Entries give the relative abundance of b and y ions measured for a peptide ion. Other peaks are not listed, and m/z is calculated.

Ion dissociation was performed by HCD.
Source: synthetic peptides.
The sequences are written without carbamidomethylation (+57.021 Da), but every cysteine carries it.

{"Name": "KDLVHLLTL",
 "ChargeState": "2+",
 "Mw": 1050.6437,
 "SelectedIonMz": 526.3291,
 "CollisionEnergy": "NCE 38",
 "peakList": {"132.10": [19, "y1"], "233.15": [57, "y2"], "244.13": [11, "b2"], "297.17": [53, "b5(2+)"], "353.72": [20, "b6(2+)"], "357.21": [7, "b3"], "410.26": [4, "b7(2+)"], "456.28": [19, "b4"], "460.78": [2, "b8(2+)"], "593.34": [100, "b5"], "596.38": [7, "y5"], "706.42": [46, "b6"], "819.51": [11, "b7"], "920.56": [2, "b8"], "923.56": [2, "y8"]}}

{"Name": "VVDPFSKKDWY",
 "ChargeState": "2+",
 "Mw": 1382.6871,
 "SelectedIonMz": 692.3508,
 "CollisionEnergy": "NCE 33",
 "peakList": {"182.08": [100, "y1"], "199.14": [29, "b2"], "314.17": [28, "b3"], "368.16": [9, "y2"], "535.77": [87, "y8(2+)"], "593.28": [22, "y9(2+)"], "611.28": [9, "y4"], "645.32": [12, "b6"], "739.38": [11, "y5"], "826.41": [31, "y6"], "973.48": [24, "y7"], "1070.53": [63, "y8"], "1185.56": [20, "y9"]}}

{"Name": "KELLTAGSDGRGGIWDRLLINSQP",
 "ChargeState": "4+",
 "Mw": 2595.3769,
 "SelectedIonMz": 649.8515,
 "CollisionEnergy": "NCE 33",
 "peakList": {"116.07": [100, "y1"], "244.13": [3, "y2"], "258.14": [8, "b2"], "371.23": [12, "b3"], "484.31": [12, "b4"], "585.36": [7, "b5"], "621.83": [4, "b13(2+)"], "642.68": [3, "b18(3+)"], "656.40": [5, "b6"], "671.37": [4, "y6"], "678.37": [5, "b14(2+)"], "680.37": [28, "b19(3+)"], "706.39": [2, "y12(2+)"], "713.42": [2, "b7"], "718.07": [27, "b20(3+)"], "734.90": [2, "y13(2+)"], "756.08": [33, "b21(3+)"], "785.09": [17, "b22(3+)"], "827.78": [13, "b23(3+)"], "841.46": [6, "y15(2+)"], "915.48": [8, "b9"], "1020.06": [3, "b19(2+)"], "1113.58": [6, "y21(2+)"], "1133.62": [3, "b21(2+)"], "1177.13": [8, "b22(2+)"]}}

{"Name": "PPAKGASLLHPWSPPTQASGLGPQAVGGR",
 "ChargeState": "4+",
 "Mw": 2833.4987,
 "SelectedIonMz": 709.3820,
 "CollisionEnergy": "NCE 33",
 "peakList": {"175.12": [16, "y1"], "195.11": [4, "b2"], "226.14": [2, "b5(2+)"], "232.14": [5, "y2"], "266.15": [4, "b3"], "289.16": [26, "y3"], "342.69": [31, "y7(2+)"], "371.20": [14, "y8(2+)"], "388.23": [18, "y4"], "394.24": [4, "b4"], "427.75": [5, "y9(2+)"], "448.25": [10, "b13(3+)"], "459.27": [32, "y5"], "480.60": [13, "b14(3+)"], "486.78": [15, "b10(2+)"], "535.29": [6, "y12(2+)"], "535.31": [6, "b11(2+)"], "546.63": [17, "b16(3+)"], "587.33": [12, "y6"], "589.32": [4, "b17(3+)"], "613.00": [9, "b18(3+)"], "628.35": [9, "b12(2+)"], "667.34": [4, "y20(3+)"], "671.87": [50, "b13(2+)"], "684.38": [61, "y7"], "720.39": [13, "b14(2+)"], "741.40": [100, "y8"], "819.44": [16, "b16(2+)"], "835.50": [7, "b9"], "854.48": [13, "y9"], "883.47": [17, "b17(2+)"], "911.51": [22, "y10"], "918.99": [4, "b18(2+)"], "962.51": [4, "b19(2+)"], "972.56": [23, "b10"], "991.02": [15, "b20(2+)"], "998.54": [27, "y11"], "1047.56": [6, "b21(2+)"], "1069.57": [20, "y12"], "1076.07": [5, "b22(2+)"], "1342.73": [7, "b13"]}}